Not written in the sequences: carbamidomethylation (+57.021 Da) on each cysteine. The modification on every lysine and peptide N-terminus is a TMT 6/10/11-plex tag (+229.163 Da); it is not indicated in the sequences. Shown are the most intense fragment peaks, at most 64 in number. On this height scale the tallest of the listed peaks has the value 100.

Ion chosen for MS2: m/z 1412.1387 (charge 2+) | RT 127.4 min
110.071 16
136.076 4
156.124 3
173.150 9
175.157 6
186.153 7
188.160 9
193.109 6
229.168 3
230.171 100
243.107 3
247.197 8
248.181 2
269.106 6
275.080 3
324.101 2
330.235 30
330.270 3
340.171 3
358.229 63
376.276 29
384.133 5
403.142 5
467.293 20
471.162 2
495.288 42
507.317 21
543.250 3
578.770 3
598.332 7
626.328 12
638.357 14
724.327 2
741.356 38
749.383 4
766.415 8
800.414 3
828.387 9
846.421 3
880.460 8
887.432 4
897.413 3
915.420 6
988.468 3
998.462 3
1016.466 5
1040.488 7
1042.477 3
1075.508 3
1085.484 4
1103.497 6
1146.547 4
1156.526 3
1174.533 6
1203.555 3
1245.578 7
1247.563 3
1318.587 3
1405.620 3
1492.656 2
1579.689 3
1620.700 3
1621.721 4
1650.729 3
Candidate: QHMDSSTSAASSSNYCNQMMK 99%
Formula: C107[13C]8H185N31[15N]2O41S4; Calculated monoisotopic mass: 2822.2498 Da; Backbone bonds with an ion: 17 of 20; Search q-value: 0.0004; Protein's organism: Bos taurus; Observed mass: 2822.263 Da
Assignments: 230.171 [intact tag] | 358.229 [b1] | 495.288 [b2] | 741.356 [b4] | 330.235 [a1] | 376.276 [y1] | 507.317 [y2] | 467.293 [a2] | 110.071 [immonium H] | 638.357 [y3] | 626.328 [b3] | 828.387 [b5] | 880.460 [y5] | 766.415 [y4] | 1040.488 [y6] | 598.332 [a3] | 1245.578 [b10] | 1174.533 [b9] | 915.420 [b6] | 269.106 [HM internal] | 1103.497 [b8] | 403.142 [CNQ internal] | 384.133 [HMD internal] | 1016.466 [b7] | 749.383 [y4-NH3] | 1146.547 [a9] | 1085.484 [b8-H2O] | 136.076 [immonium Y] | 275.080 [CN internal] | 1156.526 [b9-H2O] | 897.413 [b6-H2O] | 243.107 [NQ internal] | 1075.508 [a8] | 1203.555 [y7] | 988.468 [a7] | 1620.700 [b14] | 471.162 [HMDS internal] | 724.327 [b4-NH3] | 324.101 [YC internal]

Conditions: Sampled organism(s): Mus musculus. Sample conditions: strain: C3H/10T1/2; material: cell lysate; extract: 4xS1m aptamer RNA pulldown, RNase A eluate. Enzymatic digestion was performed using trypsin. Data were collected with HCD fragmentation on LTQ Orbitrap Elite.